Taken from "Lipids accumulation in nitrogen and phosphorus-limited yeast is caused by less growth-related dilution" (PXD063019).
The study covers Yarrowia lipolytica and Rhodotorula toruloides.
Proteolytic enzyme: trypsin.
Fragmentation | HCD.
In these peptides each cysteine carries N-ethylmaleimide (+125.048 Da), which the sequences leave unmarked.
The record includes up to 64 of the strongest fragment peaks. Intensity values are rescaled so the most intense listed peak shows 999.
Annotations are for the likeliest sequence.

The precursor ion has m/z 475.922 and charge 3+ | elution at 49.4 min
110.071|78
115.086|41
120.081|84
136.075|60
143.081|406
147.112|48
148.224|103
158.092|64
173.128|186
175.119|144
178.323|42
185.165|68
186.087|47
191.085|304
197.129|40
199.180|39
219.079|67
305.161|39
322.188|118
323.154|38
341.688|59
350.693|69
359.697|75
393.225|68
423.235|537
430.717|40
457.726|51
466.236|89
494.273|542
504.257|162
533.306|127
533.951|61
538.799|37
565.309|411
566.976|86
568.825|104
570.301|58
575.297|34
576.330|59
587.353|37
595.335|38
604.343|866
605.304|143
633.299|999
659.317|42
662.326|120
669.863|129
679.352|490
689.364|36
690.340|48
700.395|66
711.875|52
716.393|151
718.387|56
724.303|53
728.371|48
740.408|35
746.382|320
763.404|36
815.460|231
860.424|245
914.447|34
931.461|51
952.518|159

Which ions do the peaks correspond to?
587.353: y5, 716.393: y6 +E, 815.460: y7 +V, 952.518: y8 +H, 533.306: y9++ +L, 568.825: y10++ +A, 604.343: y11++ +A, 669.863: y12++ +M, 219.079: b2 +SM, 595.335: y11-H2O++, 191.085: a2, 322.188: int. ALH, 393.225: int. AALH, 110.071: immonium H

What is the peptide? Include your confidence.
SMAALHVERPTTL
Probability correct: 0.99

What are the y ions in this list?
y5, y6, y7, y8, y9, y10, y11 and y12.